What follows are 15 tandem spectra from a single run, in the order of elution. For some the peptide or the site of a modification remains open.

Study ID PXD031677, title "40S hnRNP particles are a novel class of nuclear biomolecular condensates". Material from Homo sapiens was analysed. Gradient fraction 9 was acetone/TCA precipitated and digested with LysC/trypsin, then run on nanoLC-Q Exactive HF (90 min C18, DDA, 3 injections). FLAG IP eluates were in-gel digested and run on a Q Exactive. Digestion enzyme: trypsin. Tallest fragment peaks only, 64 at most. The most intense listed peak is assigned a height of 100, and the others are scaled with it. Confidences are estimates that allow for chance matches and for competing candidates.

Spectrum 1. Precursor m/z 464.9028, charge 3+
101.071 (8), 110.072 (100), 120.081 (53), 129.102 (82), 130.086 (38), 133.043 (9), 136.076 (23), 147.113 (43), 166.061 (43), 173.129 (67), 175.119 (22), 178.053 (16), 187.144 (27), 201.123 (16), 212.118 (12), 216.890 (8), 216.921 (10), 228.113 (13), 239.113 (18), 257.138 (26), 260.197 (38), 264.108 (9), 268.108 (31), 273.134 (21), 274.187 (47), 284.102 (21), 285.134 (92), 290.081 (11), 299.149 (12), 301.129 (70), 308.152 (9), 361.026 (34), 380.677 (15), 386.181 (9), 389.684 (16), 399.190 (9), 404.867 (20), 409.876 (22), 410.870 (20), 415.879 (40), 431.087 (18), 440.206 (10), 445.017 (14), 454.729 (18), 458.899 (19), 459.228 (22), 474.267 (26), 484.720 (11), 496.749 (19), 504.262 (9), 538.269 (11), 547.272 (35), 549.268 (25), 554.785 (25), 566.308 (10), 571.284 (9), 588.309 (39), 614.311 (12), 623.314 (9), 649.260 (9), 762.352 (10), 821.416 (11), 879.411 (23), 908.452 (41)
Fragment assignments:
* 110.072 = imm(H)
* 120.081 = imm(F)
* 129.102 = y1-H2O
* 130.086 = y1-NH3
* 133.043 = imm(C(cam))
* 147.113 = y1
* 257.138 = a2
* 260.197 = y2
* 285.134 = b2
* 386.181 = b3
* 415.879 = y11+++
* 454.729 = y8++
* 458.899 = precursor-H2O+++
* 459.228 = precursor-NH3+++
* 504.262 = y9++
* 549.268 = y4
* 554.785 = y10++
* 614.311 = y11-H2O++
* 623.314 = y11++
* 821.416 = y7
* 908.452 = y8
First choice: FHTVSGSKC(+57.02)EIK
Confidence: 99%

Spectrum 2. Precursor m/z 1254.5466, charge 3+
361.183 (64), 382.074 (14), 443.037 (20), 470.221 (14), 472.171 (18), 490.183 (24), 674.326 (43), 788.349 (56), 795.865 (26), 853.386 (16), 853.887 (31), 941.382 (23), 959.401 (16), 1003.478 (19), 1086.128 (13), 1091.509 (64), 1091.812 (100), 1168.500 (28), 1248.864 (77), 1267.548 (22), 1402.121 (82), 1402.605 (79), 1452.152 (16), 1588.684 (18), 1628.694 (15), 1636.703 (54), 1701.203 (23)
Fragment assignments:
* 361.183 = y3
* 470.221 = int PGSEV
* 472.171 = b5-H2O
* 490.183 = b5
* 674.326 = y13++
* 788.349 = y8
* 795.865 = y15++
* 853.386 = y16++
* 853.887 = y16++ 13C
* 941.382 = b10-H2O
* 959.401 = b10
* 1003.478 = y10
* 1248.864 = precursor-NH3+++
* 1267.548 = y24++
* 1402.121 = y27++
* 1636.703 = y32++
* 1701.203 = b34++
First choice: SGDETPGSEVPGDKAAEEQGDDQDSEKSKPAGSDGER
Confidence: 90%

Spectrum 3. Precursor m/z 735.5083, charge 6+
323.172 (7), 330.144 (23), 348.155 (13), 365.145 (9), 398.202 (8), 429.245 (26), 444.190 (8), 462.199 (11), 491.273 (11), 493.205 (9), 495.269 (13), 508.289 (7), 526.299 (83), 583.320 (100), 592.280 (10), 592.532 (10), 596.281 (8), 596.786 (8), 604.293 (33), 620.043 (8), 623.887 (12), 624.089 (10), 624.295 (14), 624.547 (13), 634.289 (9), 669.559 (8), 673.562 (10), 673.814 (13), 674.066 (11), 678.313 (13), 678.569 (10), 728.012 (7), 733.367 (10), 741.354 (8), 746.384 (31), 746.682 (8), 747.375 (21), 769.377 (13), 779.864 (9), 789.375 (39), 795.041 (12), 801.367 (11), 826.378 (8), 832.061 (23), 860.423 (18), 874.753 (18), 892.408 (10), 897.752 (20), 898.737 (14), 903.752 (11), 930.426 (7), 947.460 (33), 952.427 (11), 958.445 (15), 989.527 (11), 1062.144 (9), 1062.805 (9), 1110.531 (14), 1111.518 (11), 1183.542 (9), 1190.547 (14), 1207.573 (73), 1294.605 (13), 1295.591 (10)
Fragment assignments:
* 323.172 = int PPQ
* 330.144 = int PSY-H2O
* 348.155 = int PSY
* 365.145 = int SYN
* 429.245 = y4
* 462.199 = int PYSN
* 491.273 = b4
* 493.205 = int QSYN
* 495.269 = b9++
* 526.299 = y5
* 583.320 = y6
* 604.293 = y11++
* 733.367 = b7
* 746.384 = y7
* 746.682 = b21+++
* 769.377 = b15++
* 789.375 = b22+++
* 832.061 = b23+++
* 860.423 = y8
* 874.753 = b24+++
* 903.752 = b25+++
* 930.426 = y9-NH3
* 947.460 = y9
* 958.445 = b18++
* 989.527 = b9
* 1110.531 = y10
* 1183.542 = b22++
* 1190.547 = y11-NH3
* 1207.573 = y11
* 1294.605 = y12
First choice: KQPHGGQQKPSYGSGYQSHQGQQQSYNQSPYSNYGPPQGK
Confidence: 90%

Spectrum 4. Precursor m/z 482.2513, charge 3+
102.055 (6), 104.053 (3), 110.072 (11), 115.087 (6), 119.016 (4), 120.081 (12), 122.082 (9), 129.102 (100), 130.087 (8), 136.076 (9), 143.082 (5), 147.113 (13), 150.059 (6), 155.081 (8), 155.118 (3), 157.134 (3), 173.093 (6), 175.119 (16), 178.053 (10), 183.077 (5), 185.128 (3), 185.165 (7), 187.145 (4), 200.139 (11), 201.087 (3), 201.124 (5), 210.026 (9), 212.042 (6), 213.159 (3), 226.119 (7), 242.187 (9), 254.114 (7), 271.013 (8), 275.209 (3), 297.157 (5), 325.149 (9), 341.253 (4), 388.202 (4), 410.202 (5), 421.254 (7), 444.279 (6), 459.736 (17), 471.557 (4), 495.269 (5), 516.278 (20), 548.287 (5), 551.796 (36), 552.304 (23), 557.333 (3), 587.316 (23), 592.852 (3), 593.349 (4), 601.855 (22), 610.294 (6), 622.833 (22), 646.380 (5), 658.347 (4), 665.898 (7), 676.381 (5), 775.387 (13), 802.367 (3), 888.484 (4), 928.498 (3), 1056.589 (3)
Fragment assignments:
* 102.055 = a1
* 173.093 = a2
* 175.119 = y1
* 183.077 = b2-H2O
* 201.087 = b2
* 254.114 = b3-H2O
* 325.149 = b4-H2O
* 410.202 = y6++
* 459.736 = y7++
* 516.278 = y8++
* 551.796 = y9++
* 587.316 = y10++
* 622.833 = y11++
* 658.347 = y12++
* 802.367 = y6-NH3
First choice: EAAAALVEEETRR
Confidence: 99%
Another precursor seems to contribute: LKVSELKEELKK/3 at m/z 481.96, with y1 147.113, b2 242.187, y2 275.209, b3 341.253, b5 557.333, y5 646.380, b9 1056.589

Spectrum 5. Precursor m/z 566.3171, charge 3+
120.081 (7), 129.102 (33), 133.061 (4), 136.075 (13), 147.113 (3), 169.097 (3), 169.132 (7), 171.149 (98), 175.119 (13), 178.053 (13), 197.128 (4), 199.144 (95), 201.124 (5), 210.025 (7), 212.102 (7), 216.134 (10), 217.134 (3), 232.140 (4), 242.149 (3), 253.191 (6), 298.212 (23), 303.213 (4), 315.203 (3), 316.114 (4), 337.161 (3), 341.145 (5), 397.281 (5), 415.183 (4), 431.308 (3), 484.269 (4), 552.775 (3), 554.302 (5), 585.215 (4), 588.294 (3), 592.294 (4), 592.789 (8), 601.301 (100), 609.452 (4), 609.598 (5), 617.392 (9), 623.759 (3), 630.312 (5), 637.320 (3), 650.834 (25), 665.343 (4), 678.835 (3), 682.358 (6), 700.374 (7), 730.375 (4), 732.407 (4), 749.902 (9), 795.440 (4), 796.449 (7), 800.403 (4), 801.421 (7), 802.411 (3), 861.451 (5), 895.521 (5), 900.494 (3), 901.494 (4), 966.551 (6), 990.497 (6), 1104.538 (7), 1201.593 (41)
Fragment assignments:
* 169.132 = int VP-CO
* 171.149 = a2
* 175.119 = y1
* 197.128 = int VP
* 199.144 = b2
* 212.102 = int PN
* 298.212 = b3
* 303.213 = y2
* 341.145 = int PNE
* 397.281 = b4
* 431.308 = y3
* 552.775 = y8++
* 585.215 = int PNEED
* 592.294 = y9-H2O++
* 592.789 = y9-NH3++
* 601.301 = y9++
* 617.392 = y4
* 650.834 = y10++
* 700.374 = y11++
* 732.407 = y5
* 749.902 = y12++
* 861.451 = y6
* 990.497 = y7
* 1104.538 = y8
* 1201.593 = y9
First choice: VVVVVPNEEDWKKR
Confidence: 99%
Another precursor seems to contribute: SKVDEAVAVLQAHQAK/3 at m/z 565.31, with y1 147.113, b2 216.134, b3 315.203, y5 554.302, b6 630.312, y6 682.358

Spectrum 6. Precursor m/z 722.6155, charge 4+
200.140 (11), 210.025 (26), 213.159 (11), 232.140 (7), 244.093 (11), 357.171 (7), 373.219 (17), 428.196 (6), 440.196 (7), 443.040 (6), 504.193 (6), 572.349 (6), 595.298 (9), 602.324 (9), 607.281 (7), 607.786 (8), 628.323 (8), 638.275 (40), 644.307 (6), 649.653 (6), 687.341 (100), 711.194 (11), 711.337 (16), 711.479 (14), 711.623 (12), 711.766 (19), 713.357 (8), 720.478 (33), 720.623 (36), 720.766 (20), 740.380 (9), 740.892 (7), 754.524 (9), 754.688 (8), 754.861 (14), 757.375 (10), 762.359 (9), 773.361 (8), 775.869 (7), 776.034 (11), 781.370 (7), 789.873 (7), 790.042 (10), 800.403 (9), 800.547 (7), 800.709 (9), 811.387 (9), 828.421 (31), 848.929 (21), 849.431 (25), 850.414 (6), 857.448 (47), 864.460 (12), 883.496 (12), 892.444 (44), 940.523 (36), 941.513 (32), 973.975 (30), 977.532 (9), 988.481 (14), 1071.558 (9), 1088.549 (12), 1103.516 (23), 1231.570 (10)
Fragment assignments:
* 200.140 = b2
* 244.093 = int GAD
* 373.219 = y3
* 572.349 = y5
* 595.298 = y15+++
* 649.653 = y16+++
* 687.341 = y17+++
* 811.387 = b9-NH3
* 828.421 = b9
* 848.929 = y14++
* 849.431 = y14++ 13C
* 864.460 = y7
* 892.444 = y15++
* 941.513 = b10
* 973.975 = y16++
* 977.532 = y8
First choice: AKASLNGADIYSGC(+57.02)C(+57.02)TLKIEYAKPTR
Confidence: 90%
Another precursor seems to contribute: VLQDMGLPTGAEGR/2 at m/z 722.36, with b2 213.159, y2 232.140, b6 644.307, y9 857.448, y10 988.481, y11 1103.516, y12 1231.570

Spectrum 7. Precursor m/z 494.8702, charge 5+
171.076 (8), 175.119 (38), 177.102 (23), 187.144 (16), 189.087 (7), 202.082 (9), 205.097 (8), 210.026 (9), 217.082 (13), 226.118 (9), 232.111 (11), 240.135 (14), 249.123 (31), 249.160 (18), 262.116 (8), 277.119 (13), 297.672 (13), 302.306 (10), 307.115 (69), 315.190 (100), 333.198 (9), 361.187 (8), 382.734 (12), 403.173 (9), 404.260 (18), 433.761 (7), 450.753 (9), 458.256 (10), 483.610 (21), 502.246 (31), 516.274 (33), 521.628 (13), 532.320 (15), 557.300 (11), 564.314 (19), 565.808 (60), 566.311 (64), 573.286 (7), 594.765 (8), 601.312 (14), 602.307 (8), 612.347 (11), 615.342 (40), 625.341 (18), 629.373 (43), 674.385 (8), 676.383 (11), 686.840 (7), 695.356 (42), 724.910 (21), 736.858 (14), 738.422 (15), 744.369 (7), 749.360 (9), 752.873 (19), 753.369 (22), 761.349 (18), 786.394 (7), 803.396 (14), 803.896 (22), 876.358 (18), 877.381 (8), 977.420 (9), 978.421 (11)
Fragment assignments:
* 175.119 = y1
* 433.761 = y7++
* 483.610 = y12+++
* 521.628 = y13+++
* 612.347 = y10++
* 625.341 = y5
* 676.383 = y11++
* 724.910 = y12++
* 738.422 = y6
* 744.369 = b6-NH3
* 753.369 = b12++
First choice: LKEENFFNPKEEVKLEAHIR
Confidence: 90%

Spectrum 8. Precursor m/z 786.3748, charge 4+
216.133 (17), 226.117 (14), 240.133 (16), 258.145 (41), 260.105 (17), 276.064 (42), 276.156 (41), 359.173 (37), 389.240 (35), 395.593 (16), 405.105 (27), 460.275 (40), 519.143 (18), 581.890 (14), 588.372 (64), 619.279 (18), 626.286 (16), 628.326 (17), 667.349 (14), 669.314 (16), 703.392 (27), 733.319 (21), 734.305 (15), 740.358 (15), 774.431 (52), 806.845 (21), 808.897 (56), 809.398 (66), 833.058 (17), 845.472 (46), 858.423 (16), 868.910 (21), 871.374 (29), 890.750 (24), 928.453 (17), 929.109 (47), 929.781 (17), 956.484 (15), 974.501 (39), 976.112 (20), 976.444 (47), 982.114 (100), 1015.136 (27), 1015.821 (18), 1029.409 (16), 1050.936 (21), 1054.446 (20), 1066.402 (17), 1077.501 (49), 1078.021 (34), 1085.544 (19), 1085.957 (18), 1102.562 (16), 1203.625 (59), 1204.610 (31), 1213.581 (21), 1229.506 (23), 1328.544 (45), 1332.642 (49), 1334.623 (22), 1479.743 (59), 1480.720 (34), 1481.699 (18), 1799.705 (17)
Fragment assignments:
* 216.133 = int SK
* 258.145 = y2-H2O
* 260.105 = int VC(+57.02)
* 276.064 = int C(+57.02)D
* 276.156 = y2
* 359.173 = b3
* 389.240 = y3
* 405.105 = int C(+57.02)DE
* 460.275 = y4
* 588.372 = y5
* 703.392 = y6
* 740.358 = y13++
* 774.431 = y7
* 808.897 = y14++
* 809.398 = y22+++
* 845.472 = y8
* 858.423 = y15++
* 956.484 = y9-H2O
* 974.501 = y9
* 982.114 = y26+++
* 1015.136 = y27+++
* 1029.409 = b10-NH3
* 1085.544 = y10-NH3
* 1102.562 = y10
* 1203.625 = y11
* 1204.610 = y22-H2O++
* 1213.581 = y22++
* 1332.642 = y12
* 1479.743 = y13
First choice: VVC(+57.02)DENGSKGYAFVHFETQEAADKAIEK
Confidence: 99%

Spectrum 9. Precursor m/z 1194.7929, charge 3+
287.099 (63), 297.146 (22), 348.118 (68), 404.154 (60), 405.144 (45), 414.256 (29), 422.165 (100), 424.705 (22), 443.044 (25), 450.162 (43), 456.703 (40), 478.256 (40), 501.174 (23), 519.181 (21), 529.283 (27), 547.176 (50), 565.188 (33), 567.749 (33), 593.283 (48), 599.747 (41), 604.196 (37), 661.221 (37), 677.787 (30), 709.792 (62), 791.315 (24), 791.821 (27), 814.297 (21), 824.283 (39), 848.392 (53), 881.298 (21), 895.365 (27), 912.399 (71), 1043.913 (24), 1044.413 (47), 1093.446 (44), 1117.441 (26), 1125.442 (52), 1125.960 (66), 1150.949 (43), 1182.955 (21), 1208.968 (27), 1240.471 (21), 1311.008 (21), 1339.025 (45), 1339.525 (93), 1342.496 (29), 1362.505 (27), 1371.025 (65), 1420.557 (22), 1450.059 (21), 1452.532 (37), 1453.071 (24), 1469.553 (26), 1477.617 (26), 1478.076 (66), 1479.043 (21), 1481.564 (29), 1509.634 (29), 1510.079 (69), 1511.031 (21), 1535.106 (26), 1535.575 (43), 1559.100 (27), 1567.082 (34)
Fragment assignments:
* 287.099 = b4
* 297.146 = y4++
* 414.256 = y3-CH4SO
* 422.165 = a5
* 424.705 = y7-CH4SO++
* 450.162 = b5
* 456.703 = y7++
* 478.256 = y3
* 529.283 = y4-CH4SO
* 547.176 = b6-H2O
* 565.188 = b6
* 567.749 = y10-CH4SO++
* 593.283 = y4
* 599.747 = y10++
* 604.196 = b7-H2O
* 661.221 = b8-H2O
* 677.787 = y12-CH4SO++
* 709.792 = y12++
* 791.315 = y13++
* 791.821 = y13++ 13C
* 824.283 = b9-H2O
* 881.298 = b10-H2O
* 895.365 = y7-NH3
* 912.399 = y7
* 1043.913 = y18++
* 1044.413 = y18++ 13C
* 1093.446 = y19-CH4SO++
* 1125.442 = y19++
* 1182.955 = y20++
* 1240.471 = y21++
* 1339.025 = y24-CH4SO++
* 1339.525 = y24-CH4SO++ 13C
* 1342.496 = y23++
* 1362.505 = y24-NH3++
* 1371.025 = y24++
* 1535.106 = y28-CH4SO++
* 1567.082 = y28++
First choice: GGDGYDGGYGGFDDYGGYNNYGYGNDGFDDRM(+15.99)R
Confidence: 90%

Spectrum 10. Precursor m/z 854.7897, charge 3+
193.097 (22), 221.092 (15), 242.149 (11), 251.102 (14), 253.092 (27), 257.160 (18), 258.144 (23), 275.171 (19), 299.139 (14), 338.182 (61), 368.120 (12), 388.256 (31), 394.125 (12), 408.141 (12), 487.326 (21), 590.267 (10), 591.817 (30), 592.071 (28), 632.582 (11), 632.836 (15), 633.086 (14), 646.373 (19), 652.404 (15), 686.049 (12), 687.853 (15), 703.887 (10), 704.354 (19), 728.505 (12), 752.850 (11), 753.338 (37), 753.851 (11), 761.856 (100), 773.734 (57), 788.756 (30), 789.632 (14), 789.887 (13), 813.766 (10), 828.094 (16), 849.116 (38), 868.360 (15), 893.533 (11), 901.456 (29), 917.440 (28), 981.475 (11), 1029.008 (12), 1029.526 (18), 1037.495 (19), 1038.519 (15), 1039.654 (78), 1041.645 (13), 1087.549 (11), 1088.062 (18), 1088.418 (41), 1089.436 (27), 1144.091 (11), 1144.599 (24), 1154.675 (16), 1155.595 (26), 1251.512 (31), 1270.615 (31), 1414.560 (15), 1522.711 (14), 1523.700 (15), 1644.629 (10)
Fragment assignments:
* 257.160 = y2-H2O
* 258.144 = b2
* 275.171 = y2
* 388.256 = y3
* 487.326 = y4
* 849.116 = precursor-NH3+++
* 1029.526 = b18-H2O++
* 1038.519 = b18++
* 1088.062 = b19++
* 1144.091 = y20-H2O++
* 1144.599 = b20++
First choice: EKEKSSLTNAEFEEIVQIVLQK
Confidence: 60%

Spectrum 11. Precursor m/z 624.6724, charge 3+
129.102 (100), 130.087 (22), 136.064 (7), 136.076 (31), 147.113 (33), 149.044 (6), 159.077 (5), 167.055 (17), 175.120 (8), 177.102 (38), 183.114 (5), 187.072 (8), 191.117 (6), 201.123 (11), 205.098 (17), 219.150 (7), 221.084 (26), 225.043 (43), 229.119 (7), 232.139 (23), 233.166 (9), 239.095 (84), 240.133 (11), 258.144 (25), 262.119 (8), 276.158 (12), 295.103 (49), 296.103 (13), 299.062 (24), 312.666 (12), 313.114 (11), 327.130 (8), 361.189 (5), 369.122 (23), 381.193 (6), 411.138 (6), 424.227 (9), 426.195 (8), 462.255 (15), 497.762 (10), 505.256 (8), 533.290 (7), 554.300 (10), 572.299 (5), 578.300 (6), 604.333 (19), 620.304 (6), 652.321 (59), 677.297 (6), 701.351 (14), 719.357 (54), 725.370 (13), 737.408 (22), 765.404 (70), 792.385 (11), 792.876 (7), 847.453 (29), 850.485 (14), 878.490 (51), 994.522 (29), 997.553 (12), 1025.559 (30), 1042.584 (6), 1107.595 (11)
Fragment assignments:
* 129.102 = y1-H2O
* 130.087 = y1-NH3
* 147.113 = y1
* 159.077 = int AS
* 177.102 = int GF-CO
* 187.072 = int DA
* 201.123 = int VE-CO
* 205.098 = int GF
* 229.119 = int VE
* 258.144 = y2-H2O
* 262.119 = int GFG
* 276.158 = y2
* 424.227 = y8++
* 462.255 = y4
* 497.762 = y9++
* 505.256 = b5
* 533.290 = y5
* 554.300 = y10++
* 604.333 = y6
* 652.321 = b6
* 701.351 = y7-H2O
* 719.357 = y7
* 737.408 = a7
* 765.404 = b7
* 847.453 = y8
* 878.490 = b8
* 994.522 = y9
* 1025.559 = b9
* 1107.595 = y10
First choice: SRGFGFILFKDAASVEK
Confidence: 99%

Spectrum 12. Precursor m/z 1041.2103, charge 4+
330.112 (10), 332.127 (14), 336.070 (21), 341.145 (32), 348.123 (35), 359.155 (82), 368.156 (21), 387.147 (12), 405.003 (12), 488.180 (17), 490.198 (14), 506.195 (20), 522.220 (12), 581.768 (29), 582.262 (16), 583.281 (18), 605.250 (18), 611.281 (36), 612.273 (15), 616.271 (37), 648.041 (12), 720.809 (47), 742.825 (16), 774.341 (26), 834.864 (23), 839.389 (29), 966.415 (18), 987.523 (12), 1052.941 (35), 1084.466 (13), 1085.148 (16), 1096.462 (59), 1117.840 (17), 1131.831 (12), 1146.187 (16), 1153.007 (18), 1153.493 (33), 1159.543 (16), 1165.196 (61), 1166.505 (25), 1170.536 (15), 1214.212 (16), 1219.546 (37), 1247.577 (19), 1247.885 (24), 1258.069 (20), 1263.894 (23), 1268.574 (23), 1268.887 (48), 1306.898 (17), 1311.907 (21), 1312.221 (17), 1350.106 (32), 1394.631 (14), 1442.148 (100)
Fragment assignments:
* 330.112 = int AEM(+15.99)-H2O
* 341.145 = b4-H2O
* 348.123 = int AEM(+15.99)
* 359.155 = b4
* 368.156 = int TEH
* 488.180 = b5-H2O
* 506.195 = b5
* 581.768 = y8++
* 605.250 = b6-CH4SO
* 616.271 = y4
* 720.809 = y10++
* 834.864 = y12++
* 1052.941 = y16++
* 1096.462 = y17++
* 1146.187 = y29+++
* 1153.007 = y18++
* 1165.196 = y30+++
* 1219.546 = y31+++
* 1247.577 = b24++
* 1258.069 = y20++
* 1268.574 = y32+++
* 1350.106 = y22++
* 1442.148 = y24++
First choice: SAAEM(+15.99)YGSVTEHPSPSPLLSSSFDLDYDFQRDYYDR
Confidence: 90%

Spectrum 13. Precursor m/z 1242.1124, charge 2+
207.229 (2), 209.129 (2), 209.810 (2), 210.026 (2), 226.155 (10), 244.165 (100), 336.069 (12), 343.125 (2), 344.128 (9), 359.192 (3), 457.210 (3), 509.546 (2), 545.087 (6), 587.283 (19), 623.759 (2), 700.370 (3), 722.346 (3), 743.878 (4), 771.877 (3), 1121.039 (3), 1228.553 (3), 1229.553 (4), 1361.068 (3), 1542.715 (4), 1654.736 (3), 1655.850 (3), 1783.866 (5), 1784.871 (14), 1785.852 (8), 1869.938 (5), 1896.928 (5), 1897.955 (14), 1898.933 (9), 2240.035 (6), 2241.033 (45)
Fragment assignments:
* 226.155 = y2-H2O
* 244.165 = y2
* 344.128 = int PMD
* 359.192 = y3
* 457.210 = int LPMD
* 587.283 = y5
* 700.370 = y6
* 1228.553 = b10
* 1229.553 = b10 13C
* 1783.866 = b15
* 1896.928 = b16
* 2240.035 = b19
First choice: IREYFGEFGEIEAIELPMDPK
Confidence: 90%

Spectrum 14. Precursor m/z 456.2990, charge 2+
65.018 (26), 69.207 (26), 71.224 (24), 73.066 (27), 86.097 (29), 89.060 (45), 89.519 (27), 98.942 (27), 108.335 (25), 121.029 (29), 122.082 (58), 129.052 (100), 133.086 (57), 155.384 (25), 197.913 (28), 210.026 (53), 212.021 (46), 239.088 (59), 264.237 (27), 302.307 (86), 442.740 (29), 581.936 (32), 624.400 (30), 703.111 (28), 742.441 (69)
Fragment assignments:
* 86.097 = imm(L/I)
* 624.400 = b5
First choice: KRKPNLR
Confidence: 60%

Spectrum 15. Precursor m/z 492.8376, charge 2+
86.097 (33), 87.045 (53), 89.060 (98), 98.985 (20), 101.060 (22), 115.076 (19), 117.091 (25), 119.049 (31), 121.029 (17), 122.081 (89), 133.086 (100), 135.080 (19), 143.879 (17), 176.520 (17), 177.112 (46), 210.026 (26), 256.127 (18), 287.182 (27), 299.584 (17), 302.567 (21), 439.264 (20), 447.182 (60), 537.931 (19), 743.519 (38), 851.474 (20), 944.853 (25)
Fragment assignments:
* 86.097 = imm(L/I)
* 743.519 = y6
First choice: QIKLKAKR
Confidence: 60%